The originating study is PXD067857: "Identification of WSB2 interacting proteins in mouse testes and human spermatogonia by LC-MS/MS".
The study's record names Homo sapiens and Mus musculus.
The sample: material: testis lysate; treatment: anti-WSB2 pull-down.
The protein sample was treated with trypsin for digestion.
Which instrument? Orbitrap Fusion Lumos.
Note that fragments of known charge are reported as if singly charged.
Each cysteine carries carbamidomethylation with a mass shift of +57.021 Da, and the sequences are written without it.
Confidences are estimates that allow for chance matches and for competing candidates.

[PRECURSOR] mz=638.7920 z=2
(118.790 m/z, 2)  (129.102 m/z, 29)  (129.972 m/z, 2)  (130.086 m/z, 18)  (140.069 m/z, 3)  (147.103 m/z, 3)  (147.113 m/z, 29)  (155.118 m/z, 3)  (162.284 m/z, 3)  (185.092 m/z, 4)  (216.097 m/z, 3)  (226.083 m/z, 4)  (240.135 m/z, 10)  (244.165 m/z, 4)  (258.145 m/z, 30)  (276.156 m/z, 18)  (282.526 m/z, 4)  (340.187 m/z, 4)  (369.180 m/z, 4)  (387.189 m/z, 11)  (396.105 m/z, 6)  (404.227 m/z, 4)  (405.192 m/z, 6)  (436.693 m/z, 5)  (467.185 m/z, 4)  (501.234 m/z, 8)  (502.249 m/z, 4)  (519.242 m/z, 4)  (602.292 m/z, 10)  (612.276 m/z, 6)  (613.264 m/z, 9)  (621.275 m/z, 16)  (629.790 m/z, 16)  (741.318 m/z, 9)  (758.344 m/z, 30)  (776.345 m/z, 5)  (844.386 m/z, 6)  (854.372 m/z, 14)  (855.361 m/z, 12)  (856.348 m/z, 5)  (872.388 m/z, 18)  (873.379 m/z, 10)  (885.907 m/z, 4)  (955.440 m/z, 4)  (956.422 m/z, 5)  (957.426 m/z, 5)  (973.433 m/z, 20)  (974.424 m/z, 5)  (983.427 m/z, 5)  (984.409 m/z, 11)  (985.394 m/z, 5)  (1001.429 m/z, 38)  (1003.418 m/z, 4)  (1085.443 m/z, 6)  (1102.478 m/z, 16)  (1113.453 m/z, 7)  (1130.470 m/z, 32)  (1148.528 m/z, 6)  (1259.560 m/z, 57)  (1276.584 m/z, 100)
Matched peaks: 147.11 y(1); 276.16 y(2); 519.24 y(4); 776.35 y(6); 1148.53 y(9); 758.34 b(6); 872.39 b(7); 436.69 b(7)++; 1001.43 b(8); 1130.47 b(9); 129.10 y(1)-H2O; 130.09 y(1)-NH3; 258.15 y(2)-H2O; 387.19 y(3)-H2O; 501.23 y(4)-H2O; 612.28 b(5)-H2O; 613.26 b(5)-NH3; 741.32 b(6)-NH3; 854.37 b(7)-H2O; 855.36 b(7)-NH3; 983.43 b(8)-H2O; 984.41 b(8)-NH3; 1113.45 b(9)-NH3; 844.39 a(7); 973.43 a(8); 1102.48 a(9); 629.79 precursor-H2O++; 1276.58 precursor
Rank 1: QTRDEQNEEK, confident, 99%
PTMs: none; Elemental formula: C49H81N17O23; Explained intensity: 70%; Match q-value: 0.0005; Stretches of unproven order: T2-D4, E5-Q6